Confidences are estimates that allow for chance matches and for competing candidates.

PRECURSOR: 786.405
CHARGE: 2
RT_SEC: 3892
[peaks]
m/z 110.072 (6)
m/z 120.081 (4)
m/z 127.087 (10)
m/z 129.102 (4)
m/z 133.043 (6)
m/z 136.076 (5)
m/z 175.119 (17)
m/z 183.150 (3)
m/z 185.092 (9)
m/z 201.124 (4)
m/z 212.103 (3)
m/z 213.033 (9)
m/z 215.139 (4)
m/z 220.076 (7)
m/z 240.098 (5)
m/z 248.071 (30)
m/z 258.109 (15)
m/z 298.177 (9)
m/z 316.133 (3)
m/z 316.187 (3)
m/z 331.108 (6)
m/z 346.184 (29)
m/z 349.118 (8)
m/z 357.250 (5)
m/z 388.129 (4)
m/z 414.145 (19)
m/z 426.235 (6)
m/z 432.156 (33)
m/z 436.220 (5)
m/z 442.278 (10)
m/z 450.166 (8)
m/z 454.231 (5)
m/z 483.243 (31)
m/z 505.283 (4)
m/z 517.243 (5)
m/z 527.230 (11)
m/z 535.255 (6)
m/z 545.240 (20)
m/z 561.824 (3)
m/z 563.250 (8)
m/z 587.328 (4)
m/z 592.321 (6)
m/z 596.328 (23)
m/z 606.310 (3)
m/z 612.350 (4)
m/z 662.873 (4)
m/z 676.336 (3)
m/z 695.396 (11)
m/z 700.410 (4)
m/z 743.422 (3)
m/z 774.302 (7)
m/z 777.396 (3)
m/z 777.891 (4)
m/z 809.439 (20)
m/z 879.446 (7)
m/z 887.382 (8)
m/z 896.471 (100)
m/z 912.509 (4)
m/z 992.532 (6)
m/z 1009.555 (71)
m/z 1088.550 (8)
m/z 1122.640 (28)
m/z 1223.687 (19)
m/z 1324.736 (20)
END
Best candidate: SC[+57.0215]TTLISNVLHGNR (prob. 99%)
PTMs: carbamidomethylation on C2
Calculated mass: 1570.7886 Da
Explained intensity: 75%
Cleavages seen: 11 of 13
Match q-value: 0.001
From protein: Proteasome subunit beta (psmB, Q6LZD4)
Residues: 92-105
Species: Methanococcus maripaludis
Neutral mass: 1570.795 Da
Cleavage: one end was not made by the enzyme
Order taken from the database: S1-C2, G12-N13
Peak annotations: y1+ (175.119), y3+ (346.184), y4+ (483.243), y5+ (596.328), y6+ (695.396), y7+ (809.439), y8+ (896.471), y9+ (1009.555), y9++ (505.283), y10+ (1122.640), y10++ (561.824), y11+ (1223.687), y11++ (612.350), y12+ (1324.736), y12++ (662.873), b2+ (248.071), b3+ (349.118), b4+ (450.166), b5+ (563.250), b6+ (676.336), y8-NH3+ (879.446), y9-NH3+ (992.532), b3-H2O+ (331.108), b4-H2O+ (432.156), b5-H2O+ (545.240), a2+ (220.076), a5+ (535.255), precursor-H2O++ (777.396), precursor-NH3++ (777.891), int(IS) (201.124), int(TL) (215.139), int(TTL-H2O) (298.177), int(TTL) (316.187), H immonium (110.072), C(cam) immonium (133.043)

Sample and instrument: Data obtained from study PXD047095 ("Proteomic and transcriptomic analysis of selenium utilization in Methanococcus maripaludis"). The analysed material came from Methanococcus maripaludis. The study asks which genes and proteins of the methanogenic archaeon Methanococcus maripaludis respond to selenium supply. Five replicate cultures grown with selenite (culture 0) were serially passaged eight times in selenium-free medium (cultures 1 to 8), and the proteome and transcriptome of selenium-adequate and selenium-depleted cells were compared. Selenium sources and putative transporter mutants were further tested with a reporter strain. Sample conditions: strain: JJ (DSM 2067); genome: CP026606; material: cells; medium: McSe medium. Peptides were produced with trypsin as the protease. Setup: Q Exactive, HCD.